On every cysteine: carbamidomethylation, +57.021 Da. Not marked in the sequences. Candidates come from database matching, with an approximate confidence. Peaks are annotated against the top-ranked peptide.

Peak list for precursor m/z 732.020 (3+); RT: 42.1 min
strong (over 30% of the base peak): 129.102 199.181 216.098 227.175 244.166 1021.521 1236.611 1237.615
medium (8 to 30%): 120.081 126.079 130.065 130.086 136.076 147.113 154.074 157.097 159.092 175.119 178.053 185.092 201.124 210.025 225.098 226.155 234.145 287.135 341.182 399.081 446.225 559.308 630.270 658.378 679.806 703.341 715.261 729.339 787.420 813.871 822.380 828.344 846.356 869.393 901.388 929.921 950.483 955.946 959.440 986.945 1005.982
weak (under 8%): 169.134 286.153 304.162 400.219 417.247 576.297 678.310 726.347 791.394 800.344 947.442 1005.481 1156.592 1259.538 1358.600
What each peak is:
mz,ion
120.08,Imm-F
129.10,y(1)-H2O
130.09,y(1)-NH3
147.11,y(1)
157.10,a(2)
185.09,b(2)
234.15,y(2)
341.18,b(4)
726.35,precursor-NH3^3+
800.34,y(7)
813.87,y(14)^2+
869.39,y(15)-NH3^2+
901.39,y(8)
947.44,y(17)-NH3^2+
955.95,y(17)^2+
1005.48,y(18)^2+
1005.98,y(18)^2+ iso1
1156.59,b(11)
Likeliest peptide: SPVGVQPILNEHTFCAGMSK plus a sodium ion in place of a proton (+21.982 Da), site not determined [0.40]
Neutral mass: 2193.038 Da

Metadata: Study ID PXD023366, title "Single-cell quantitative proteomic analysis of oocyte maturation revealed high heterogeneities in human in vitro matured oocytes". Organism of origin: Homo sapiens. Experimental condition: material: oocyte (single cell); time: metaphase II; treatment: in vitro maturation. The digesting enzyme was trypsin. Instrument and fragmentation method: Q Exactive HF, HCD.